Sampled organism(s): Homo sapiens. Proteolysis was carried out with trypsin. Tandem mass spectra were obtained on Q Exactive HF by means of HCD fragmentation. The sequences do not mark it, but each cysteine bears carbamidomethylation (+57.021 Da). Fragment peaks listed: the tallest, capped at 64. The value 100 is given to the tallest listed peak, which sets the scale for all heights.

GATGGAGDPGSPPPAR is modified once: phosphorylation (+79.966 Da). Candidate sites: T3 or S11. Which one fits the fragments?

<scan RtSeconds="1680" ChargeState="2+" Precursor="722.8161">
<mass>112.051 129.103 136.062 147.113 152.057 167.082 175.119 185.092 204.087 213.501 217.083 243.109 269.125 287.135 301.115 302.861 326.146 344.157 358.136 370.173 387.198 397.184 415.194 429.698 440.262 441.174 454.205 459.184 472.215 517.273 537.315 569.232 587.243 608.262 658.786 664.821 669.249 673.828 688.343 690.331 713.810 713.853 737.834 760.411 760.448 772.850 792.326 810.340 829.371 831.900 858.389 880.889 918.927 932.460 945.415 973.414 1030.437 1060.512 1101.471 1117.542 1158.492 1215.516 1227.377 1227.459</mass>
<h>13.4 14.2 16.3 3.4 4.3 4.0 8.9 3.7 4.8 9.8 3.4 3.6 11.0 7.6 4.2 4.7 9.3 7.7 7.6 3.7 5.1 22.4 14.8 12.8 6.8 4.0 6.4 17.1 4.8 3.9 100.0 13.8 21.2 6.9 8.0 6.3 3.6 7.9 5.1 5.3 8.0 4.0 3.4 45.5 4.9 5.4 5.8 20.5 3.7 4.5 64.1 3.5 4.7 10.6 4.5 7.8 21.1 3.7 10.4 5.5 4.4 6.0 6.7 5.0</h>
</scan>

The site is S11: GATGGAGDPGS(+79.97)PPPAR. There is a fit between b8 at 587.243, y8 at 858.389 and y10 at 1030.437 and S11, and none between b8 at 587.243, y8 at 858.389 and y10 at 1030.437 and T3.

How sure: secure
Marked peaks: 175.119 -> y1, 440.262 -> y4, 537.315 -> y5, 858.389 -> y8, 429.698 -> y8²⁺, 973.414 -> y9, 1030.437 -> y10, 1101.471 -> y11, 1158.492 -> y12, 1215.516 -> y13, 608.262 -> y13²⁺, 658.786 -> y14²⁺, 287.135 -> b4, 344.157 -> b5, 415.194 -> b6, 472.215 -> b7, 587.243 -> b8, 760.411 -> y8-H3PO4, 932.460 -> y10-H3PO4, 1060.512 -> y12-H3PO4, 1117.542 -> y13-H3PO4, 269.125 -> b4-H2O, 326.146 -> b5-H2O, 397.184 -> b6-H2O, 454.205 -> b7-H2O, 569.232 -> b8-H2O, 810.340 -> b11-H3PO4, 387.198 -> a6, 673.828 -> prec-H3PO4²⁺, 713.810 -> prec-H2O²⁺, 243.109 -> int(GGAG), 301.115 -> int(GAGD)